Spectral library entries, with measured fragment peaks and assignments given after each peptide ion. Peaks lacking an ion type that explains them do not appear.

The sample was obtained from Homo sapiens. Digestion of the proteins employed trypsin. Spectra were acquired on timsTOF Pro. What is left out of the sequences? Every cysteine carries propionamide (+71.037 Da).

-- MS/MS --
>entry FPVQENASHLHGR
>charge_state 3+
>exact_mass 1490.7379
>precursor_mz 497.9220
m/z,rel_int,ion
369.201,60,y3
446.231,13,y8 2+
482.284,90,y4
510.753,54,y9 2+
565.779,42,y10-H2O 2+
566.269,100,y10-NH3 2+
574.785,83,y10 2+
615.809,16,y11-NH3 2+
619.340,66,y5
624.314,57,y11 2+
639.310,12,internal PVQENA
672.841,19,y12 2+
688.360,15,y6-H2O
689.353,12,y6-NH3
706.377,50,y6
777.412,41,y7
891.452,52,y8
1020.494,65,y9
1131.522,12,y10-NH3
Conf.: 99%

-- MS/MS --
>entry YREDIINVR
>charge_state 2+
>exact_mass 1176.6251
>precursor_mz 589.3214
m/z,rel_int,ion
303.146,19,b2-NH3
320.172,17,b2
371.206,26,y3-NH3
388.231,13,y3
432.194,19,b3-NH3
501.317,31,y4
507.789,20,y8 2+
547.217,20,b4-NH3
564.241,100,b4
580.810,54,prec-NH3 2+
614.401,94,y5
677.324,68,b5
729.425,45,y6
790.411,23,b6
840.454,20,y7-H2O
858.471,69,y7
904.449,46,b7
975.528,20,a8
997.546,38,y8-NH3
1003.522,17,b8
Conf.: 99%

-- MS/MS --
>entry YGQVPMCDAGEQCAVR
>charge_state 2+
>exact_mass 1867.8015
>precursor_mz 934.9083
m/z,rel_int,ion
285.154,7,internal GQV
345.228,10,y3
349.152,81,b3
420.223,18,a4
448.222,72,b4
517.278,7,a5
545.276,7,b5
647.331,12,y5
711.301,76,y12 2+
760.832,13,y13 2+
833.395,24,y7
904.425,16,y8
1193.500,10,y10
1421.594,100,y12
Conf.: 99%

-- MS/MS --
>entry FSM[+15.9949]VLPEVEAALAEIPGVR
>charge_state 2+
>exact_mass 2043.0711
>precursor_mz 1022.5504
m/z,rel_int,ion
382.145,58,b3
428.264,54,y4
453.217,22,a4
481.214,100,b4
530.296,13,b5-CH4SO
541.343,31,y5
566.301,51,a5
576.283,7,b5-H2O
594.296,59,b5
670.376,7,y6
725.903,8,y14 2+
726.411,8,y14 2+ M+1
741.418,18,y7
773.424,10,y15-H2O 2+
854.507,24,y8
925.556,11,y9
996.569,21,y10
1125.642,9,y11
1450.780,45,y14
1563.863,10,y15
Conf.: 99%